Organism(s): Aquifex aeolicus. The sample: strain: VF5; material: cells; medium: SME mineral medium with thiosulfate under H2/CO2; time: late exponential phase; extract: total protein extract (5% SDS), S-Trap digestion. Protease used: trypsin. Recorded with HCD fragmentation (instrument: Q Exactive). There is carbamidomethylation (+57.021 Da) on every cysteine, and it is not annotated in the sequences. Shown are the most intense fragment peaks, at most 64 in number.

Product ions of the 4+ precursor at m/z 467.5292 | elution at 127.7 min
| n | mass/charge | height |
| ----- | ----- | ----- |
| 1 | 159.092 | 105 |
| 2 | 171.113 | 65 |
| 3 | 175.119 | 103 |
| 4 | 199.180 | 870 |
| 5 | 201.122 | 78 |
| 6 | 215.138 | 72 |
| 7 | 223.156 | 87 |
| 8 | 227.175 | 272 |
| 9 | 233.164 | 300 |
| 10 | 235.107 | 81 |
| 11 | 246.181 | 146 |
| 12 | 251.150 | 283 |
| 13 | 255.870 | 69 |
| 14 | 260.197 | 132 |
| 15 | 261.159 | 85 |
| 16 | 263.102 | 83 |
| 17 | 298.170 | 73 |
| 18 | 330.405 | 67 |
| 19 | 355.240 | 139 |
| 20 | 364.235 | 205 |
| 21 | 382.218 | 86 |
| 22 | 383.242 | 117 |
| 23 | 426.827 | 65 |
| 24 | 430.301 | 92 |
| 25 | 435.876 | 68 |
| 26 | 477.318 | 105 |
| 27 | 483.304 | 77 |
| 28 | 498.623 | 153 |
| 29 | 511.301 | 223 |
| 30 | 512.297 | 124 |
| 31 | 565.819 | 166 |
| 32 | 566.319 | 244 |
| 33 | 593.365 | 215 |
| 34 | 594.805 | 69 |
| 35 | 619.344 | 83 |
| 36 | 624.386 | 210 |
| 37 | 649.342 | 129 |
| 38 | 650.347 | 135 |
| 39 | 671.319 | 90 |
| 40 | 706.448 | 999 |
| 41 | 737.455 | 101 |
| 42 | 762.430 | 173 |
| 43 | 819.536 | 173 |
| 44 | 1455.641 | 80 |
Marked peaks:
233.164: a2
246.181: y2
261.159: b2
364.235: int ILH
383.242: y3
477.318: int ILHL
483.304: a4
498.623: y13³⁺
511.301: b4
565.819: y10²⁺
624.386: b5
649.342: y5
762.430: y6
Peptide call: FILHLLPTGILHEHVK [very high, 99%]
Molecular formula: C90H143N23O20
Precursor error: -0.1 ppm
Matched intensity: 29%
Backbone bonds with an ion: 9 of 15
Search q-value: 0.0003
Residues whose order the peaks leave open: F1-I2, P7-I10, H12-E13, V15-K16
Probably co-isolated: LILYGLLK (2+), giving b2 227.175, y2 260.197, y4 430.301, y5 593.365, y6 706.448, y7 819.536